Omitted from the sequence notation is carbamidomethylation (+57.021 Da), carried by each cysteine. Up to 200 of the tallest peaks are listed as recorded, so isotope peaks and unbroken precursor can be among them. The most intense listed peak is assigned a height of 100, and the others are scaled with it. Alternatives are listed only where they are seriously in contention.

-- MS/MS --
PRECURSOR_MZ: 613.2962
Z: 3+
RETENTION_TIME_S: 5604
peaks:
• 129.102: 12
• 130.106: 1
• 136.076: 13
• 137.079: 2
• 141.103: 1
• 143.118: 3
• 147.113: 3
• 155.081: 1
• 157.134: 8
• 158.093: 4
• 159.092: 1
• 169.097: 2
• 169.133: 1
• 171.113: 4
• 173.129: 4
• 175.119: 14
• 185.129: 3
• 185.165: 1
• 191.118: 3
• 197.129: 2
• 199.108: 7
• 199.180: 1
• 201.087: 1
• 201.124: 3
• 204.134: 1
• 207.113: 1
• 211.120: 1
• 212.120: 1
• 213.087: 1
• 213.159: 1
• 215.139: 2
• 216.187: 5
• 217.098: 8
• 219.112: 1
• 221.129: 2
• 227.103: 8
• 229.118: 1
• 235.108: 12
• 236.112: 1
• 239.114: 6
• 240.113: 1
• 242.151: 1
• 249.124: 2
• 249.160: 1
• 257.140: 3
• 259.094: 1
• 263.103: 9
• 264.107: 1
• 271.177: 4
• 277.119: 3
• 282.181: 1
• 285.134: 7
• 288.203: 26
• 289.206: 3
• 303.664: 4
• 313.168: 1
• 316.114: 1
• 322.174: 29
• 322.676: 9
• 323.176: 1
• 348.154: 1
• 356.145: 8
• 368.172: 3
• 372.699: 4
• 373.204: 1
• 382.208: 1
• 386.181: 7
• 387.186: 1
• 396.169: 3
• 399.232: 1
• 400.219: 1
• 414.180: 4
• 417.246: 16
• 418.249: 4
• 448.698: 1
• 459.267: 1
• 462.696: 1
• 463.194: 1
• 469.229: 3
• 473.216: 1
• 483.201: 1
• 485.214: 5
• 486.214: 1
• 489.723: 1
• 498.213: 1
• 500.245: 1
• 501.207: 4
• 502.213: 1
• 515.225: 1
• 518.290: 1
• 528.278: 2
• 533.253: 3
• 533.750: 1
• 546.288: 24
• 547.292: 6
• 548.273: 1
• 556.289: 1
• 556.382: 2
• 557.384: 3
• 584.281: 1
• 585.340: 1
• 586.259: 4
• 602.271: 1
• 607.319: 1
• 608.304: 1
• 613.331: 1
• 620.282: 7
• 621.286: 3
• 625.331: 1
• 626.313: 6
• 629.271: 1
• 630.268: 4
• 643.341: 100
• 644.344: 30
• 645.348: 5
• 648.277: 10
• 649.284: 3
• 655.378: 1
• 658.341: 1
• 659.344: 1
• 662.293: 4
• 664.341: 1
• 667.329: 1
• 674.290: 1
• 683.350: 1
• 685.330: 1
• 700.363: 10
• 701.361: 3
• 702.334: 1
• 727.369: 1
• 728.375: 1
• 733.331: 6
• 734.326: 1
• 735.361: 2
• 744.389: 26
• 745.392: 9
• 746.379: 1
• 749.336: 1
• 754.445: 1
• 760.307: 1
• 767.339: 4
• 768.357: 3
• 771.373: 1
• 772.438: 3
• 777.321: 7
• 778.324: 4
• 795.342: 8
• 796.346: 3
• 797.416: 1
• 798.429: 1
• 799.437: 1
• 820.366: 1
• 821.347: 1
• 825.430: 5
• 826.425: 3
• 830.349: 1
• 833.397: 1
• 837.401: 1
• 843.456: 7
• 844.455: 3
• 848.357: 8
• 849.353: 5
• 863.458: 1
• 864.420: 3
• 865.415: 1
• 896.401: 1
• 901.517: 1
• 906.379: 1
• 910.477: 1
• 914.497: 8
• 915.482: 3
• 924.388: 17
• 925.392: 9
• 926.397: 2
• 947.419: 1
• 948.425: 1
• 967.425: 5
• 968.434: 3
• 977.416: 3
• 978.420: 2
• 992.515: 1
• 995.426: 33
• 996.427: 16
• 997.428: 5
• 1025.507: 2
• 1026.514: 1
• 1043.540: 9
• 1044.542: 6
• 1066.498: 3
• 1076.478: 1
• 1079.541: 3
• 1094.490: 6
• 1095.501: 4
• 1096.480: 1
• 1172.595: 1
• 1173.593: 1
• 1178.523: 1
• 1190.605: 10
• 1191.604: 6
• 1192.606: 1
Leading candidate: FDFTHFEAVTPEELR - 0.99
Modifications: none | Calculated mass: 1836.8683 Da | Error: -0.8 ppm | Intensity explained: 74% | Source protein: Alanine--tRNA ligase (alaS, Q8CWY0) | Taxon: Streptococcus mutans
Peaks accounted for: 643.341 y5, 995.426 b8, 644.344 y5 iso1, 322.174 y5^2, 744.389 y6, 288.203 y2, 546.288 y4, 924.388 b7, 417.246 y3, 996.427 b8 iso1, 175.119 y1, 235.108 a2, 1190.605 y10, 648.277 b5, 263.103 b2, 1043.540 y9, 925.392 b7 iso1, 745.392 y6 iso1, 322.676 y5^2 iso1, 795.342 b6, 227.103 PE internal, 914.497 y8, 356.145 PEE internal, 199.108 TP internal, 620.282 a5, 285.134 HF internal, 386.181 FTH internal, 843.456 y7, 547.292 y4 iso1, 1094.490 b9, 1191.604 y10 iso1, 239.114 TH internal, 1044.542 y9 iso1, 626.313 y5-NH3, 645.348 y5 iso2, 997.428 b8 iso2, 485.214 HFEA internal, 967.425 a8, 171.113 AV internal, 1095.501 b9 iso1, 158.093 y1-NH3, 630.268 b5-H2O, 372.699 y6^2, 271.177 y2-NH3, 414.180 HFE internal, 418.249 y3 iso1, 173.129 VT-CO internal, 501.207 DFTH internal, 257.140 HF-CO internal, 796.346 b6 iso1, 201.124 VT internal, 289.206 y2 iso1, 649.284 b5 iso1, 977.416 b8-H2O, 277.119 FE internal, 968.434 a8 iso1, 396.169 HFE-H2O internal, 1066.498 a9, 844.455 y7 iso1, 533.253 FTHF internal, 368.172 FTH-H2O internal, 143.118 AV-CO internal, 621.286 a5 iso1, 469.229 PEEL internal, 926.397 b7 iso2, 528.278 y4-H2O, 221.129 FT-CO internal, 978.420 b8-H2O iso1, 249.124 FT internal, 348.154 FEA internal, 373.204 y6^2 iso1, 400.219 y3-NH3, 664.341 y11^2, 625.331 y5-H2O, 486.214 HFEA internal iso1, 1192.606 y10 iso2, 502.213 DFTH internal iso1, 837.401 y14-NH3^2, 1172.595 y10-H2O, 323.176 y5^2 iso2, 399.232 y3-H2O, 1076.478 b9-H2O, 1173.593 y10-H2O iso1, 462.696 b7^2, 211.120 TH-CO internal, 463.194 b7^2 iso1, 201.087 EA internal, 906.379 b7-H2O, 236.112 a2 iso1, 259.094 EE internal, 515.225 THFE internal, 264.107 b2 iso1, 313.168 y5-H2O^2, 498.213 b8^2, 387.186 FTH internal iso1

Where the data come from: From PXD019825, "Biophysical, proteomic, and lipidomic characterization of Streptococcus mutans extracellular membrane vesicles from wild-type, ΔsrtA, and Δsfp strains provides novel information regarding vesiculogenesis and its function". The sample under study is from Streptococcus mutans serotype C. Sample conditions: material: cytoplasmic membrane; medium: Terleckyj defined medium; genotype: wild type. The proteins were cleaved with trypsin. Analysis was carried out on Q Exactive HF.